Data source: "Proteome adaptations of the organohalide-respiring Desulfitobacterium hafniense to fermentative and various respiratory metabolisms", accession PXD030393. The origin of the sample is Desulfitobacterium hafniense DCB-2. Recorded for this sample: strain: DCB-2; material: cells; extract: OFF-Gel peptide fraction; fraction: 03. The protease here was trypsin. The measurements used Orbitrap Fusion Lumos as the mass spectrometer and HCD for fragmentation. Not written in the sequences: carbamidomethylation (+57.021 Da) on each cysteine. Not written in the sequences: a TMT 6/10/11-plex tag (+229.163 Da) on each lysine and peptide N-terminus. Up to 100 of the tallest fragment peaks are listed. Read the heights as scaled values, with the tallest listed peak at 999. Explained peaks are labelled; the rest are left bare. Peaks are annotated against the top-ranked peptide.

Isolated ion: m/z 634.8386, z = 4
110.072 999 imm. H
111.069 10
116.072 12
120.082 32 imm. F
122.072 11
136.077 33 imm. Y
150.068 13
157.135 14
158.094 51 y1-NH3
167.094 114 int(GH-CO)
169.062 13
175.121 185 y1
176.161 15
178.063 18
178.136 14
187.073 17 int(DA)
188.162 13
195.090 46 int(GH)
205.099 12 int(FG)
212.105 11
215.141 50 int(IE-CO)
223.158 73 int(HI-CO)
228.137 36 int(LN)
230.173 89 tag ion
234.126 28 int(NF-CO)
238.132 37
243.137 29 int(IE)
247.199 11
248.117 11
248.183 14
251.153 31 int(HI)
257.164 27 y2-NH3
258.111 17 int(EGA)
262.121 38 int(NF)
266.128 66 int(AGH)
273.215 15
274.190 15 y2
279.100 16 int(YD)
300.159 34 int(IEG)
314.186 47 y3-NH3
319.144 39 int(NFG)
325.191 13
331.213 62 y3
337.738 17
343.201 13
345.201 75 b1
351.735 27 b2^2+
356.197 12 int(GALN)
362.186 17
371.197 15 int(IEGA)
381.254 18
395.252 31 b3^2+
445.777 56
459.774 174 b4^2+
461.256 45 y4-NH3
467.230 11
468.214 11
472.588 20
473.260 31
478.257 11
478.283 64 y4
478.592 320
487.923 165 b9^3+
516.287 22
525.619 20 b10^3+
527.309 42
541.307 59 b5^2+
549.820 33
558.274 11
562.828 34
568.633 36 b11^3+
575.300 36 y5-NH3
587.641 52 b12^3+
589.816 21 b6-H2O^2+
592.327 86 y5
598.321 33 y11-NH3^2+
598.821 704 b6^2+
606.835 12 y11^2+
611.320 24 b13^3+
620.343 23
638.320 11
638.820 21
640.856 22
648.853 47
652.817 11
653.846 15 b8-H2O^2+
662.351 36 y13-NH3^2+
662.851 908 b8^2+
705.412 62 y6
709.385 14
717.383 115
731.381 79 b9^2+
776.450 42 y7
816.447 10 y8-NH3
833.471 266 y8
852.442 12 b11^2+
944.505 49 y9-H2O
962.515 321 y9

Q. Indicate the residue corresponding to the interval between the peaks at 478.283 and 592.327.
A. Delta = 114.044; match: asparagine (N) (residue mass 114.043).

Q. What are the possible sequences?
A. DKSEYDAGHIEGALNFGVR, probability 99%

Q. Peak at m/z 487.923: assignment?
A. m/z 487.923 is assigned as b9^3+, that is, the first 9 residues (DKSEYDAGH), charge 3+.

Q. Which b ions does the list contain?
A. b1, b2, b3, b4, b5, b6, b8, b9, b10, b11, b12 and b13.